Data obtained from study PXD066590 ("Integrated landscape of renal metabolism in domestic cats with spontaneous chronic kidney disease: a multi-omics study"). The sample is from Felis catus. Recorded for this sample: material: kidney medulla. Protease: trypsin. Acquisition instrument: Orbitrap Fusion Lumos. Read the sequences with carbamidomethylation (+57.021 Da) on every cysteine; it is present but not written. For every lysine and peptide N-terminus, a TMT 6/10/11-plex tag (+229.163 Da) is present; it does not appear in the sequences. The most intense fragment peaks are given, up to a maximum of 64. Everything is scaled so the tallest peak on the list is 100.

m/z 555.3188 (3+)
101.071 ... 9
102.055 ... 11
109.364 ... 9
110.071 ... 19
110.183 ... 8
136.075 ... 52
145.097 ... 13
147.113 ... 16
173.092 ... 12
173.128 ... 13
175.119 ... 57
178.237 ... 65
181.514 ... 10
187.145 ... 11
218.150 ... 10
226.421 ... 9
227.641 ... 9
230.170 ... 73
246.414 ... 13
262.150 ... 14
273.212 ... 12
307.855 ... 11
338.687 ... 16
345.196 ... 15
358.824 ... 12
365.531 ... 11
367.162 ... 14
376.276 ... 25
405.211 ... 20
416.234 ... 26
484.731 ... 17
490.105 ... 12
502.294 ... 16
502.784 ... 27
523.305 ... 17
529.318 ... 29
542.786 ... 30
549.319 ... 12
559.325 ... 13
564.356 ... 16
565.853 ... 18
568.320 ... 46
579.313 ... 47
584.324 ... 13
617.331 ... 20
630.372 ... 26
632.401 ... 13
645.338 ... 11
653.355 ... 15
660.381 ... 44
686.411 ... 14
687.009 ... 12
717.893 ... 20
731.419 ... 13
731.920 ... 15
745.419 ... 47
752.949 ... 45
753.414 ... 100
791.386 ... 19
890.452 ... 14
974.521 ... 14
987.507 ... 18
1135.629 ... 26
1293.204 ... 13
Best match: DAIPFKETER, 98%
Modified residues: only the fixed ones; Share of listed intensity explained: 32%; Bonds covered: 6 of 9; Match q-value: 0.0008; From protein: Microtubule-associated protein (MAP4, A0ABI8AQJ9); Residues: 350-359; Observed mass: 1662.935 Da
Assigned peaks:
  102.06 E immonium
  175.12 y(1)
  230.17 intact tag
  345.20 b(1)
  405.21 y(3)
  416.23 b(2)
  529.32 b(3)
  549.32 precursor-H2O 3+
  565.85 b(6) 2+
  568.32 y(7) 2+
  630.37 b(7) 2+
  660.38 y(9) 2+
  745.42 b(9) 2+
  1135.63 y(7)